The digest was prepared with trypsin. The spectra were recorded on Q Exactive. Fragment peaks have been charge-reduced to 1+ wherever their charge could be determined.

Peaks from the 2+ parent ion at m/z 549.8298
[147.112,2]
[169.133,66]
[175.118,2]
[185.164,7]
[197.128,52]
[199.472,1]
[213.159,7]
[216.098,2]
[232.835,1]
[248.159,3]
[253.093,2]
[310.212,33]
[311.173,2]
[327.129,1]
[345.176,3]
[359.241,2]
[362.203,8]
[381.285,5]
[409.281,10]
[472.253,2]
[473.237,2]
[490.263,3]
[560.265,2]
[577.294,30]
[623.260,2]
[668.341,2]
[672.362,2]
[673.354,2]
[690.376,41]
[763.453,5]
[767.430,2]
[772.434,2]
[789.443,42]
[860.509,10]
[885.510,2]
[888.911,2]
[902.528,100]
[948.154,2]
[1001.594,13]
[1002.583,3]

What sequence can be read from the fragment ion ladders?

With a charge of 2+, the precursor at m/z 549.8298 amounts to 1097.645 Da as a neutral molecule.

y series, C-terminal residue first, counted from water plus a proton (19.018):
y1 147.112: +128.094 = K
y2 248.159: +101.047 = T
y3 362.203: +114.044 = N
y4 490.263: +128.060 = Q
y5 577.294: +87.031 = S
y6 690.376: +113.082 = L/I
y7 789.443: +99.067 = V
y8 902.528: +113.085 = L/I
y9 1001.594: +99.066 = V
Going from the last y ion to the whole peptide (MH+): 97.06 = P

The b series goes from the N-terminus, and its starting value is a proton (1.007):
b2 197.128: +196.121 = a mass that would fit P + V
b3 310.212: +113.084 = L/I
b4 409.281: +99.069 = V

PVLVLSQNTK is the matched peptide, and its calculated mass is 1097.644 Da. Telling L from I takes more than these masses.

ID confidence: near certain
Peak labels: 147.112 -> y1, 169.133 -> a2, 185.164 -> int VL-28, 197.128 -> b2, 213.159 -> int VL, 216.098 -> int SQ, 248.159 -> y2, 310.212 -> b3, 345.176 -> y3-17, 362.203 -> y3, 381.285 -> a4, 409.281 -> b4, 472.253 -> y4-18, 473.237 -> y4-17, 490.263 -> y4, 560.265 -> y5-17, 577.294 -> y5, 672.362 -> y6-18, 673.354 -> y6-17, 690.376 -> y6, 789.443 -> y7, 885.510 -> y8-17, 902.528 -> y8, 1001.594 -> y9